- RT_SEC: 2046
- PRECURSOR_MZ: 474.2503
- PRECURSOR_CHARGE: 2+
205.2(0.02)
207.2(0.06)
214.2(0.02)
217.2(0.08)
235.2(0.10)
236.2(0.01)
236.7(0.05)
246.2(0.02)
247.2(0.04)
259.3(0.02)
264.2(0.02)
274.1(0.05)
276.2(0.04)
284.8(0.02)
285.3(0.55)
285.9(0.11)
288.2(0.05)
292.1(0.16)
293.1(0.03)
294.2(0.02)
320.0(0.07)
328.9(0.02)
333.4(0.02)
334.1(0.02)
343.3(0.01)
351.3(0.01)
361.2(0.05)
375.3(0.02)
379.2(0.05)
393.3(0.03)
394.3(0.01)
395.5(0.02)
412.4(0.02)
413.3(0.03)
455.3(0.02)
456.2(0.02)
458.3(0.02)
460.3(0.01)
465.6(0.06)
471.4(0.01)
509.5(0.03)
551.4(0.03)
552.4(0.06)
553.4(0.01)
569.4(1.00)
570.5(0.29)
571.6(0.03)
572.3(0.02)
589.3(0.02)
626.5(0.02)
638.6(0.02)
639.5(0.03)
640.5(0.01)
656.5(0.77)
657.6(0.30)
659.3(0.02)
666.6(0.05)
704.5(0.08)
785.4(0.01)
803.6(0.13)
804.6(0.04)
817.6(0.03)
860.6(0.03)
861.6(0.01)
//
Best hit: SGFSPPVTR (99%)
PTMs: none; Molecular formula: C42H66N12O13; Calculated mass: 946.4872 Da; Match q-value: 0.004; Observed mass: 946.486 Da; Order not shown by the fragments: T8-R9
What each peak is: y2 (276.2), y3 (375.3), y4 2+ (236.7), y5 (569.4), y5 2+ (285.3), y6 (656.5), y6 2+ (328.9), y7 (803.6), y8 (860.6), b3 (292.1), b4 (379.2), y5-H2O (551.4), y5-NH3 (552.4), b3-H2O (274.1), b4-H2O (361.2), y5-NH3 isotope (553.4), y5 isotope (570.5), y6 isotope (657.6), y7 isotope (804.6), y8 isotope (861.6)

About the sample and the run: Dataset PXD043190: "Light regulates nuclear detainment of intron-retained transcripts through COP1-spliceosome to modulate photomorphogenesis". The sample analysed here came from Arabidopsis thaliana. The sample: genotype: DCS4 overexpression (Flag tag); treatment: immunoprecipitation bait DCS4 (Flag tag). Digest: trypsin. MS2 spectra: HCD, acquired on Orbitrap Fusion. Expect fragment mass errors of up to 0.5 m/z.